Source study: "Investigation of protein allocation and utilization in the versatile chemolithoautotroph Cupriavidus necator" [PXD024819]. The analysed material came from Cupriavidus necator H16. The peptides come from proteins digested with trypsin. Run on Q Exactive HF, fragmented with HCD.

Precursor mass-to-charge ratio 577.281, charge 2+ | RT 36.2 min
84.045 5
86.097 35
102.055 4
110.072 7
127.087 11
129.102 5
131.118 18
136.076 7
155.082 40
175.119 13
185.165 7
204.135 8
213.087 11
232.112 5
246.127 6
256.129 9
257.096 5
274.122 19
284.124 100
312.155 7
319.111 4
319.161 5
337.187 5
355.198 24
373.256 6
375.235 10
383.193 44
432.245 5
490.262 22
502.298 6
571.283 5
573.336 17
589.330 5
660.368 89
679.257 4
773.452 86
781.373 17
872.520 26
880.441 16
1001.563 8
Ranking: {"LC[Carbamidomethyl]VGYELDGK": "very strong, 99%"}
Formula: C50H80N12O17S | Calculated mass: 1152.5485 Da | Backbone bonds with an ion: 5 of 9 | From protein: Adenylosuccinate synthetase (purA, A0A1K0JQT4) | Taxon: Cupriavidus necator | Measured neutral mass: 1152.547 Da
Fragment matches: 84.045 -> imm E-H2O, 86.097 -> imm L/I, 102.055 -> imm E, 129.102 -> y(1)-H2O, 136.076 -> imm Y, 204.135 -> y(2), 246.127 -> a(2), 274.122 -> b(2), 319.161 -> y(3), 432.245 -> y(4), 781.373 -> y(7), 880.441 -> y(8)